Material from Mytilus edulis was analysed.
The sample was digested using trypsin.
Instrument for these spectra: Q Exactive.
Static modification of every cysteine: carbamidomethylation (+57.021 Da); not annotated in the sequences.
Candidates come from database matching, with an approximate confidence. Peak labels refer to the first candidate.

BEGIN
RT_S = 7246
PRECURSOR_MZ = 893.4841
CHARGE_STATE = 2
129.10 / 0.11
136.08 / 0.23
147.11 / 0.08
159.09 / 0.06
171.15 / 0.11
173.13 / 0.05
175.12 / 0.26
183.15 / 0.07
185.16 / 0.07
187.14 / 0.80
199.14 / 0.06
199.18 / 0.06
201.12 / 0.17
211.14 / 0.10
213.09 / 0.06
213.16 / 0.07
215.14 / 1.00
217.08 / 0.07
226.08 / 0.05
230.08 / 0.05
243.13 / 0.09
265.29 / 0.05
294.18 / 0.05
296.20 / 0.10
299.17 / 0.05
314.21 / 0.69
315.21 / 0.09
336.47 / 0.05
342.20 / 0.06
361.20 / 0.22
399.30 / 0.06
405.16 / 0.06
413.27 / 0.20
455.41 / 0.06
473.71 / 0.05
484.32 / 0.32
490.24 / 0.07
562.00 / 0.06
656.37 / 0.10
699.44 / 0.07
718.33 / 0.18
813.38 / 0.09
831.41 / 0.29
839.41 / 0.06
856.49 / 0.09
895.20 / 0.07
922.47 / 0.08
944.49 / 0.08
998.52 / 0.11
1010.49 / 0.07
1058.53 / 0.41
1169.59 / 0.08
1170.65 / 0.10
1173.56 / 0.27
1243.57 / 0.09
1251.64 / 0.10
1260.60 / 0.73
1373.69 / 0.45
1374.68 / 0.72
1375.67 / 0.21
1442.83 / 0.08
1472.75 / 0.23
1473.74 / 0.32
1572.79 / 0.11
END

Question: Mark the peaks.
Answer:
159.09 → immonium W
171.15 → int. VV-28
173.13 → int. LS-28
175.12 → y1
185.16 → int. IV-28
187.14 → a2
199.14 → int. VV
201.12 → int. LS
213.16 → int. IV
215.14 → b2
230.08 → int. DN
296.20 → b3-18
314.21 → b3
361.20 → y2
413.27 → b4
490.24 → y3
718.33 → y5
831.41 → y6
944.49 → y7
1058.53 → y8
1173.56 → y9
1243.57 → y10-17
1260.60 → y10
1373.69 → y11
1374.68 → y11 M+1
1472.75 → y12

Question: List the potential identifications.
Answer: TIVVLSDNLLNNEWR
Confidence: 90%

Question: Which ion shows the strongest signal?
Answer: m/z: 215.14 | Ion: b2 | Description: the first 2 residues (TI), charge 1+